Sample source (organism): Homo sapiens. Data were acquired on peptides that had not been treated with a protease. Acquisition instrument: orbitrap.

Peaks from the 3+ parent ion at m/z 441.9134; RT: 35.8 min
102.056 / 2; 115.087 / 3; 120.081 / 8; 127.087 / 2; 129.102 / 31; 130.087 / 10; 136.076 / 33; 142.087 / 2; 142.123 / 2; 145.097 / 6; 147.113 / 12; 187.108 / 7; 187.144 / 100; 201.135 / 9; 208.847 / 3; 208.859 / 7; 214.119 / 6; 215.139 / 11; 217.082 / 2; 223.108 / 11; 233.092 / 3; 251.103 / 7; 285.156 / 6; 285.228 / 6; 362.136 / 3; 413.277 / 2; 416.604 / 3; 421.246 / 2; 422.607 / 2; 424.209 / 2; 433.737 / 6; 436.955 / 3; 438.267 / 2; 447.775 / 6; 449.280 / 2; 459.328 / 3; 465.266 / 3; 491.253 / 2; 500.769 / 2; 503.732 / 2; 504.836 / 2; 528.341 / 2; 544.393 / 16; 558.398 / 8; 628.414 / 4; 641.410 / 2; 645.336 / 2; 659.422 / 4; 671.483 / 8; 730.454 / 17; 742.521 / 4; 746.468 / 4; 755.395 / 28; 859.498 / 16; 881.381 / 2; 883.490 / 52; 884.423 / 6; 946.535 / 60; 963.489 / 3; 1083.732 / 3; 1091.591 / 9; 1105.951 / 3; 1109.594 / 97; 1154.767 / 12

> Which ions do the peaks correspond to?
102.056 [E immonium], 129.102 [y1-18], 130.087 [y1-17], 136.076 [Y immonium], 147.113 [y1], 187.144 [a2], 215.139 [b2], 217.082 [int(SE)], 223.108 [int(YS-28)], 233.092 [int(YS-18)], 251.103 [int(YS)], 421.246 [y7-18(2+)], 544.393 [y4], 641.410 [y5-18], 659.422 [y5], 730.454 [y6], 859.498 [y7], 946.535 [y8], 1091.591 [y9-18], 1109.594 [y9]

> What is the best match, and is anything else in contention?
TIYSEADLRKK 99%

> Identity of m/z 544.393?
The signal at m/z 544.393 is annotated y4: the last 4 residues (LRKK), charge 1+.

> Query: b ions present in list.
b2.

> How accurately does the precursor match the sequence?
That is an error of -0.8 ppm, since the calculated m/z is 441.9137.

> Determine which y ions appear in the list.
y1, y4, y5, y6, y7, y8 and y9.